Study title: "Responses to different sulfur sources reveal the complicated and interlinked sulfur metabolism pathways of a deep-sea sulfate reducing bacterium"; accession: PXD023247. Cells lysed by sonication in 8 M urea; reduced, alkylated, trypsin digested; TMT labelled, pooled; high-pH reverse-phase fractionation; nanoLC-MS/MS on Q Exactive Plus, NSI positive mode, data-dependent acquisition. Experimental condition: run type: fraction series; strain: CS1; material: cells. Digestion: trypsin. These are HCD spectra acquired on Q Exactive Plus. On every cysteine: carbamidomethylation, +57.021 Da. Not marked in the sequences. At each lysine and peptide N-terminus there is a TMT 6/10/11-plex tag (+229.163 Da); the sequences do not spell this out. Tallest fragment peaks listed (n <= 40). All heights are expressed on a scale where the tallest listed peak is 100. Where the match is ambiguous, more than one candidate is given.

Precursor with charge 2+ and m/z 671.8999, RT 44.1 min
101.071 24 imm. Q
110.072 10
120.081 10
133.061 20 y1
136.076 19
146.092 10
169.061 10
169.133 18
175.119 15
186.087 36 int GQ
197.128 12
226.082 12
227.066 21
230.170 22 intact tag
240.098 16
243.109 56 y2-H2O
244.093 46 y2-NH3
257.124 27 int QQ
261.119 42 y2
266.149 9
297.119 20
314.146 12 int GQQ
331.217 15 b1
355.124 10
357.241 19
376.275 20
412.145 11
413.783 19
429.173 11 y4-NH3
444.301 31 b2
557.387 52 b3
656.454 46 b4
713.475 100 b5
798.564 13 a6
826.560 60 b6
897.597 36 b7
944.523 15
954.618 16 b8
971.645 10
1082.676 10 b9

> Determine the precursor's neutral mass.
1341.785 Da, where the mass equals 2 times (m/z − 1.00728).

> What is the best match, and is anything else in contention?
* TILVGLAGQQN, 99%

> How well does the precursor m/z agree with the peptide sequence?
The theoretical value, m/z 671.8982, yields a relative error of +2.5 ppm.

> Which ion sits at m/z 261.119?
The peak at m/z 261.119 is y2: the last 2 residues (QN), charge 1+.

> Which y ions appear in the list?
y1 and y2.